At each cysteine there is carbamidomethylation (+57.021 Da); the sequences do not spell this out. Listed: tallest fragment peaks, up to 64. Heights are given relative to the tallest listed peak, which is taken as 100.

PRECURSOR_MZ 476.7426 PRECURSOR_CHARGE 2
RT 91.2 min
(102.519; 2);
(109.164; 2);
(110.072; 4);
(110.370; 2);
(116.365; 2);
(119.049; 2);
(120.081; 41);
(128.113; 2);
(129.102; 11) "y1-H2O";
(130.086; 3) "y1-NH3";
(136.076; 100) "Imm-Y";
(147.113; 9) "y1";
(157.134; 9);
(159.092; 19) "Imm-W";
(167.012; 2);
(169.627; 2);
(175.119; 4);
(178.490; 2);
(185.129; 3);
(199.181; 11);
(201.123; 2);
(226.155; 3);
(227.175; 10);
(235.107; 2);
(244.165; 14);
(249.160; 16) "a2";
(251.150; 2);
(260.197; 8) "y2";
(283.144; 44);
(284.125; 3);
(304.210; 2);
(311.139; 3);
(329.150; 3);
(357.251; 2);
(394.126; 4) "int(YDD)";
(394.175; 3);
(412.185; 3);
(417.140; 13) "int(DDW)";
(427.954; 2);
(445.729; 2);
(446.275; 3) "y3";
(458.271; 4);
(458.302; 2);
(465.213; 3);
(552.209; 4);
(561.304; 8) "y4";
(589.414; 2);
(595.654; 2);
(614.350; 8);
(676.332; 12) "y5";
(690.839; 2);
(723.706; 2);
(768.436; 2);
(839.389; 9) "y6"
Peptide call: LYDDWLK (95%)
Mods: none; Molecular formula: C46H65N9O13; Theoretical neutral mass: 951.4702 Da; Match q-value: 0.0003; Protein: Pre-mRNA-processing-splicing factor 8 (PRPF8, Q6P2Q9); Species: Homo sapiens; Measured neutral mass: 951.471 Da; Specificity: one end was not made by the enzyme; Order taken from the database: none

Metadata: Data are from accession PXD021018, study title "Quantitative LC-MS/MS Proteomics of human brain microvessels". In terms of species, the sample is from Homo sapiens. Recorded for this sample: material: brain microvessels; extract: tryptic peptides (FASP). Digestion was done with trypsin. Acquisition details: instrument Q Exactive HF, fragmentation HCD.